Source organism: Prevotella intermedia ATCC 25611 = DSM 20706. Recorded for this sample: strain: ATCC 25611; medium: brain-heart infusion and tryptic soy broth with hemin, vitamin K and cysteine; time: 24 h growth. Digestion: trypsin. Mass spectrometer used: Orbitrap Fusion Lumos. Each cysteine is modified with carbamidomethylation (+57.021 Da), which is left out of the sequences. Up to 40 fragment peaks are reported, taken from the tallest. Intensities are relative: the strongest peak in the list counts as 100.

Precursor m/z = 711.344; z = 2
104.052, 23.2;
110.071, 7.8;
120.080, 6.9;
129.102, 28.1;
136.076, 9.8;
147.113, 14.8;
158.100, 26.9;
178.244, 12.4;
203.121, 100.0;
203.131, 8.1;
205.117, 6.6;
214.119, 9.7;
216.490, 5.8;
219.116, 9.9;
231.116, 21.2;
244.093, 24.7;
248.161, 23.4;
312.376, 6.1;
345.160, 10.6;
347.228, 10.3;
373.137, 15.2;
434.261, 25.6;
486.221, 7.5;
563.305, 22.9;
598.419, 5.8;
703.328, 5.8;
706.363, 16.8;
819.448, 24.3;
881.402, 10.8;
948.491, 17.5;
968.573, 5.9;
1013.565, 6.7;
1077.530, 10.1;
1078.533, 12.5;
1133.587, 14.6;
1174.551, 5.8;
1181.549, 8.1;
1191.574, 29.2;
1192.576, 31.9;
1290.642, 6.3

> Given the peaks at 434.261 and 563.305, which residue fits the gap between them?
The residue matching the gap of 129.044 is glutamate (E), residue mass 129.043.

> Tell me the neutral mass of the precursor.
1420.673 Da, the result of (m/z minus 1.00728) times 2.

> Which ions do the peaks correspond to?
y1 = 147.113, y2 = 248.161, y3 = 347.228, y4 = 434.261, y5 = 563.305, y6 = 706.363, y7 = 819.448, y8 = 948.491, y9 = 1077.530, y10 = 1191.574, y11 = 1290.642, b2 = 231.116, b3 = 345.160, y1-H2O = 129.102, a2 = 203.121, VN internal = 214.119, NE internal = 244.093, NEE internal = 373.137, NEEL internal = 486.221, imm(M) = 104.052, y9 isotope = 1078.533, y10 isotope = 1192.576

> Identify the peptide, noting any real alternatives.
  MVNEELE[+14.0157]ESVTK 0.85

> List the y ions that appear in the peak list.
y1, y2, y3, y4, y5, y6, y7, y8, y9, y10 and y11.

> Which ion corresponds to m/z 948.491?
The m/z 948.491 peak is y8, meaning the last 8 residues (ELEESVTK), charge 1+.

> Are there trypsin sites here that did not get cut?
Zero.

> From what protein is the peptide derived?
Copper resistance protein NlpE (CTI18_00645, A0A2G8I944), residues 130 to 141 (other genes whose proteins hold it: 5).